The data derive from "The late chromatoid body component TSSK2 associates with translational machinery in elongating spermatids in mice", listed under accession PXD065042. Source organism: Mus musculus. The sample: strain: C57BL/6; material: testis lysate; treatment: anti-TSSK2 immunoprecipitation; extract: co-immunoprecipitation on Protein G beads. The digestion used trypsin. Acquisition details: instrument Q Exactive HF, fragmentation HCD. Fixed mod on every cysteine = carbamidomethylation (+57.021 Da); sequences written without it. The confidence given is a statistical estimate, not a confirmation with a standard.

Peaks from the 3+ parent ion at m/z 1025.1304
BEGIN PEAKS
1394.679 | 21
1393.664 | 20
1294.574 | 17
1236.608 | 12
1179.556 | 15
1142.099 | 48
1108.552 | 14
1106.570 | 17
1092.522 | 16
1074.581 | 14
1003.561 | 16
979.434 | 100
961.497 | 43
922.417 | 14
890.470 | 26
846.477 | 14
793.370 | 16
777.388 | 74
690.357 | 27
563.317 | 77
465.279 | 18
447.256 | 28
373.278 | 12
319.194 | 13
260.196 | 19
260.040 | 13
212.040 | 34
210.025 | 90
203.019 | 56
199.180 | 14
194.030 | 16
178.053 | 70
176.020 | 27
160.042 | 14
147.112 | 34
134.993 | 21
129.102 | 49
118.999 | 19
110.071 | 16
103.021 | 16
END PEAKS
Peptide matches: {"ETSSNNSQTLKLDETMDSIGEDDPFTAK": 0.90}
Formula: C126H201N33O54S; Precursor mass error: -0.8 ppm; Share of listed intensity explained: 30%; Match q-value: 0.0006; Source protein: Intraflagellar transport protein 122 homolog (Ift122, Q6NWV3); Residues: 1067-1094; Organism: Mus musculus; Neutral mass: 3072.369 Da; Residues the ladder does not order: E1-M16, P24-F25, T26-A27
Peak annotations: 129.102 (y1-18), 147.112 (y1), 319.194 (y3), 563.317 (y5), 793.370 (y7), 922.417 (y8), 979.434 (y9), 1092.522 (y10), 1179.556 (y11), 1294.574 (y12)